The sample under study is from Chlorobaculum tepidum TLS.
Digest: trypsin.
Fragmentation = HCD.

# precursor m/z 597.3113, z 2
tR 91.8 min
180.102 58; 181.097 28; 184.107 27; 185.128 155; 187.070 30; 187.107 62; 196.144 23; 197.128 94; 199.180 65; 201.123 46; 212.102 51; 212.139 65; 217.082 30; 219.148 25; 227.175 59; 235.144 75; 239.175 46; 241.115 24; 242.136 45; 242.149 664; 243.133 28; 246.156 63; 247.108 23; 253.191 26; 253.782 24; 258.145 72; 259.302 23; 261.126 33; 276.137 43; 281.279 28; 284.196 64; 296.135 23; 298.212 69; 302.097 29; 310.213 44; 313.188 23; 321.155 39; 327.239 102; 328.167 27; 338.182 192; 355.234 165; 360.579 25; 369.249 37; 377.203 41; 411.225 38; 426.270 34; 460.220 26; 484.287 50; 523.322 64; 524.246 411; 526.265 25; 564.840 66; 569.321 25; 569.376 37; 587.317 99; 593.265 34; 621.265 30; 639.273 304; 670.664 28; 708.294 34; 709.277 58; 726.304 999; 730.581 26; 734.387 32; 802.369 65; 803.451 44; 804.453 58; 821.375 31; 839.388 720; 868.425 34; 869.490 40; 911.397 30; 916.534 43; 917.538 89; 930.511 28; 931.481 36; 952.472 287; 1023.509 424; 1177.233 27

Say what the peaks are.
338.182 y2, 524.246 y4, 639.273 y5, 726.304 y6, 839.388 y7, 952.472 y8, 1023.509 y9, 242.149 b3, 355.234 b4, 321.155 y2-NH3, 621.265 y5-H2O, 708.294 y6-H2O, 709.277 y6-NH3, 821.375 y7-H2O, 327.239 a4, 185.128 int(AL), 187.070 int(GE), 199.180 int(LL-CO), 201.123 int(LS), 227.175 int(LL), 284.196 int(VAL), 298.212 int(ALL), 302.097 int(N(deam)GE)

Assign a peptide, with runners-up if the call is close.
AVALLSN(deam)GEYR
Match confidence: 0.99

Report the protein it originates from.
TPR domain protein (CT0764, Q8KEC5), residues 65 to 75.

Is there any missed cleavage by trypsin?
None.

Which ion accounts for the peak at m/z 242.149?
The ion observed at m/z 242.149 is b3. It represents the first 3 residues (AVA), charge 1+.